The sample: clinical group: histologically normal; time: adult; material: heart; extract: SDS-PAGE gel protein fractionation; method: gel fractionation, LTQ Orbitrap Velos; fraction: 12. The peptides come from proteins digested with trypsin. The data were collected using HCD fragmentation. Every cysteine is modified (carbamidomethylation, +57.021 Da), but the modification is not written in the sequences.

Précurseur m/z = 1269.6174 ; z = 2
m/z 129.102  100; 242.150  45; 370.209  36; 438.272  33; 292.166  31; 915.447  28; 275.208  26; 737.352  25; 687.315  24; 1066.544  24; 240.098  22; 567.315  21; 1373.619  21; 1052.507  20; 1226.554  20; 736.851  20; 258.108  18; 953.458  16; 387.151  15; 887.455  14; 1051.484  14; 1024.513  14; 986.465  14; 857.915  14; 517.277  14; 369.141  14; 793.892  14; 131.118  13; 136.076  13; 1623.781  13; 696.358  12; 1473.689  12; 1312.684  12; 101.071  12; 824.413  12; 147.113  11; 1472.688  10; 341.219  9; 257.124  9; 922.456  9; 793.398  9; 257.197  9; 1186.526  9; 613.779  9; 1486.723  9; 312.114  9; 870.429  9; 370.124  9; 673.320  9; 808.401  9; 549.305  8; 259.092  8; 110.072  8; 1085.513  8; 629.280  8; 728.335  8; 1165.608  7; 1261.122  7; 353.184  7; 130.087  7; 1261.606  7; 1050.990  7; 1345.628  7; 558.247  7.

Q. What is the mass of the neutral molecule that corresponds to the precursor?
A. In daltons, 2537.220, from (m/z − 1.00728) × 2.

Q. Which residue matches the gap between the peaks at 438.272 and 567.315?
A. It works out to 129.043, which fits glutamate (E) (residue mass 129.043).

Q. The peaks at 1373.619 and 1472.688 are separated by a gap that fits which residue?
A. Observed difference: 99.069. Matching residue: valine (V). Residue mass: 99.068.

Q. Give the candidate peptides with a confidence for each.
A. [+43.0058]-LQQFFNHHMFVLEQEEYKK 99%

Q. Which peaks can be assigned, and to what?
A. 147.11 y1+, 275.21 y2+, 438.27 y3+, 567.32 y4+, 696.36 y5+, 824.41 y6+, 953.46 y7+, 1066.54 y8+, 1165.61 y9+, 1312.68 y10+, 1226.55 b9+, 613.78 b9++, 1373.62 b10+, 687.32 b10++, 1472.69 b11+, 736.85 b11++, 793.40 b12++, 857.92 b13++, 986.47 b15++, 1050.99 b16++, 130.09 y1-NH3+, 257.20 y2-H2O+, 549.31 y4-H2O+, 728.34 b11-NH3++, 129.10 a1+, 1345.63 a10+, 240.10 internal-EQ-H2O, 257.12 internal-QQ, 258.11 internal-EQ, 259.09 internal-EE, 292.17 internal-YK, 369.14 internal-EQE-H2O, 387.15 internal-EQE, 101.07 imm Q, 110.07 imm H, 136.08 imm Y, 737.35 b11++ isotope, 1051.48 b16++ isotope, 1473.69 b11+ isotope

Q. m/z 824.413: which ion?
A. It is y6+ at m/z 824.413: the last 6 residues (QEEYKK), charge 1+.